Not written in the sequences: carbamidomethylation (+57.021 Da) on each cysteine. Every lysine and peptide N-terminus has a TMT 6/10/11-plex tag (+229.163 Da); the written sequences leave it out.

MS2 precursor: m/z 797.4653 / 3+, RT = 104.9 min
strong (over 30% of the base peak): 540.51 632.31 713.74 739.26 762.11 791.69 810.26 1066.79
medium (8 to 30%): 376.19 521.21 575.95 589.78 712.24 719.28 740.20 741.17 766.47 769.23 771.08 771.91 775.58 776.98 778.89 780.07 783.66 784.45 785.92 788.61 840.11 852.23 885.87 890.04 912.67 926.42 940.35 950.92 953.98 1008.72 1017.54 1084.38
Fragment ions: 589.78 is b9(2+); 719.28 is b11(2+); 739.26 is y6 or b5; 791.69 is precursor-H2O(3+); 926.42 is y16(2+); 1008.72 is b16(2+)
Putative peptide: VIPEAIVNLQMLTHLNLSR, highly likely, 90%
Mods: only the fixed ones | Monoisotopic mass: 2389.3718 Da | Matched intensity: 16% | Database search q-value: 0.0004 | From protein: Leucine-rich repeat and calponin homology domain-containing protein 1 (Lrch1, P62046) | Residues: 124-142 | Species: Mus musculus | Precursor neutral mass: 2389.374 Da

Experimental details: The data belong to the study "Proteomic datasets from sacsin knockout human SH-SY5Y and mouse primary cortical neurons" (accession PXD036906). Sampled organism(s): Mus musculus. Digestion of the proteins employed trypsin. Ions fragmented via CID. MS2 resolution: low (0.5 m/z tolerance).